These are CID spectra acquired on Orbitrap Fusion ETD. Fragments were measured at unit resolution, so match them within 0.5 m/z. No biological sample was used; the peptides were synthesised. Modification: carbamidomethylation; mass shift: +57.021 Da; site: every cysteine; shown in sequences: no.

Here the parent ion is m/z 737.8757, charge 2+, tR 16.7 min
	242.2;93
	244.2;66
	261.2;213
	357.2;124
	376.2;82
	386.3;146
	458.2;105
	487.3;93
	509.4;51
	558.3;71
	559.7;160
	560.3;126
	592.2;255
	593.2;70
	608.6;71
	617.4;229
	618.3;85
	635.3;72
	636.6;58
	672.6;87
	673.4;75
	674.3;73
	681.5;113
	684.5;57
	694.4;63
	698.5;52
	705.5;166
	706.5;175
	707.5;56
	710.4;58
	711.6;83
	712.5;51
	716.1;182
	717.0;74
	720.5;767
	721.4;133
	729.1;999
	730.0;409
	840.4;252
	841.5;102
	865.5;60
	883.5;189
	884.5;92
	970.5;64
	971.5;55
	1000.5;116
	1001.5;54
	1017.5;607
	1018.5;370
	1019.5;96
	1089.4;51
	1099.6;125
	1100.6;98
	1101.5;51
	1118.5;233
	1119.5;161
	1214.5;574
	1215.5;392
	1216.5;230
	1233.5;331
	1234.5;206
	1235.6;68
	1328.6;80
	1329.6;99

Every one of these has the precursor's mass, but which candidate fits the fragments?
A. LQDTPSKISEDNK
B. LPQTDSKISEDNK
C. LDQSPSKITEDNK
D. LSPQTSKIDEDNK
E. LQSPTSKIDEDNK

A: LQDTPSKISEDNK.

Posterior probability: 99%
Fragment assignments:
y(2): 261.2
y(3): 376.2
y(5): 592.2
y(6): 705.5
y(9): 1017.5
y(9)(2+): 509.4
y(10): 1118.5
y(11): 1233.5
y(11)(2+): 617.4
y(12)(2+): 681.5
b(2): 242.2
b(3): 357.2
b(4): 458.2
b(8): 883.5
b(9): 970.5
b(10): 1099.6
b(11): 1214.5
b(12): 1328.6
y(2)-NH3: 244.2
y(4)-H2O: 487.3
y(9)-NH3: 1000.5
b(8)-H2O: 865.5
prec-H2O(2+): 729.1
y(5) M+1: 593.2
b(8) M+1: 884.5
y(9)-NH3 M+1: 1001.5
y(9) M+1: 1018.5
y(10) M+1: 1119.5
b(11) M+1: 1215.5
y(11) M+1: 1234.5